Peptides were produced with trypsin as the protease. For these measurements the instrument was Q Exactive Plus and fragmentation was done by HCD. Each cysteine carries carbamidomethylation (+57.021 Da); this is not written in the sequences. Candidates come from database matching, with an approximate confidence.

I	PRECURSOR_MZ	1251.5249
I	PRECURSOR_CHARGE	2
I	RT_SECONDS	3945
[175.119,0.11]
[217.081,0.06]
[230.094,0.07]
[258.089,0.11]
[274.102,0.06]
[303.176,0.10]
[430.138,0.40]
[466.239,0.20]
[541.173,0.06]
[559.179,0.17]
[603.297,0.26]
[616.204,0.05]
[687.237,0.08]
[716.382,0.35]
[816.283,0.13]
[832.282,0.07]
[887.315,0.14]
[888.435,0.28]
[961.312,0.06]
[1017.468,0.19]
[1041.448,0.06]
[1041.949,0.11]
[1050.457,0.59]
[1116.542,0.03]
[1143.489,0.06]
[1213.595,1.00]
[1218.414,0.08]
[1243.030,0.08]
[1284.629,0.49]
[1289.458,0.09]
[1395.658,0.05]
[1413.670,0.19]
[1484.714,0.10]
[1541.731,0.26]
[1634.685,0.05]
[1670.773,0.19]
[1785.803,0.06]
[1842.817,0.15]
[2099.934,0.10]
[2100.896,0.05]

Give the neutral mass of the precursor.
2501.035 Da; that is (m/z − 1.00728) times 2.

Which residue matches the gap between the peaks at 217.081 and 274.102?
The spacing comes out at 57.021. That corresponds to glycine (G), residue mass 57.021.

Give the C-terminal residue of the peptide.
R, that is, arginine.

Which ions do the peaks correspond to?
ion	m/z
y1	175.12
y2	303.18
y3	466.24
y4	603.30
y5	716.38
y7	888.44
y8	1017.47
y9	1116.54
y10	1213.60
y11	1284.63
y12	1413.67
y13	1484.71
y14	1541.73
y15	1670.77
y16	1785.80
y17	1842.82
y19++	1050.46
y21++	1143.49
b2	217.08
b3	274.10
b8	832.28
b9	961.31
b12	1218.41
b13	1289.46
y12-H2O	1395.66
y19-H2O++	1041.45
y19-NH3++	1041.95
int PC-CO	230.09
int PC	258.09
int PCGD	430.14
int PCGDE	559.18
int PCGDEG	616.20

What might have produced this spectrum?
SEGEPCGDEGAEAPVEGDIHYQR
Reliability: 0.99

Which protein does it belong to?
Vesicular inhibitory amino acid transporter (Slc32a1, O35633), residues 65 to 87.